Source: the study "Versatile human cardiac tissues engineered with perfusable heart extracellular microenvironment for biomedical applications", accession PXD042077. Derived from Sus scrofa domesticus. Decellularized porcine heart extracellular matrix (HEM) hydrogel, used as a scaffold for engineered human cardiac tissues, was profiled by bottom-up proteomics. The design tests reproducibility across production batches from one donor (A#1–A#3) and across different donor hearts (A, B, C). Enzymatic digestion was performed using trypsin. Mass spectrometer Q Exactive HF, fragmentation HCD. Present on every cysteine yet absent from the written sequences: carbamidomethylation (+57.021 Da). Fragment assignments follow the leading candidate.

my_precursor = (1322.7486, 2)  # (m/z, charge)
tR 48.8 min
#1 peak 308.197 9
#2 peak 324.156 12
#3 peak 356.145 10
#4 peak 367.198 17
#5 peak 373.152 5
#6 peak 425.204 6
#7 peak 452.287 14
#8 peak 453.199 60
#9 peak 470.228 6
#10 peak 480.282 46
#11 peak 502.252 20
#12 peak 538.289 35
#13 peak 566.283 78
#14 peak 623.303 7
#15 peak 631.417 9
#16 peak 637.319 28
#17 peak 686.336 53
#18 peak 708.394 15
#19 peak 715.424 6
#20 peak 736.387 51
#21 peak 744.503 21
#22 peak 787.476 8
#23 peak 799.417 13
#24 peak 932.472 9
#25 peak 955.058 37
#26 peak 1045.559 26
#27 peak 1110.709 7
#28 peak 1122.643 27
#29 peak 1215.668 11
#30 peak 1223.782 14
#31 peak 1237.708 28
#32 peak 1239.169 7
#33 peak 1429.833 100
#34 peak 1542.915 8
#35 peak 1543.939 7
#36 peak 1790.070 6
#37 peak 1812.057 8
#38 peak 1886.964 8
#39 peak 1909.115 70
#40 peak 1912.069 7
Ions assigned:
1429.833: y13
566.283: internal PPEEI
1909.115: y18
453.199: internal PPEE
686.336: y6
736.387: b7
480.282: internal PPTAI
955.058: y18 2+
1237.708: y23 2+
1122.643: y10
502.252: y4
367.198: internal PPTA
708.394: a7
799.417: y7
324.156: internal PPE
1215.668: b12
356.145: internal PEE
631.417: internal PPIPLL
308.197: internal IPP
1812.057: y17
1542.915: y14
623.303: b6
715.424: y13 2+
Possible sequences:
  AVPPEEIPPTAIPPIPLLLPSPEEK (prob. 0.90)
Modifications: none | Theoretical neutral mass: 2643.4775 Da | Error: +1.9 ppm | Matched intensity: 77% | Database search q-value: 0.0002 | Source protein: Titin (A0A480SN35) | Order not shown by the fragments: A1-V2, P3-E6, P9-A11, P13-I15, P16-L18, P20-S21, P22-K25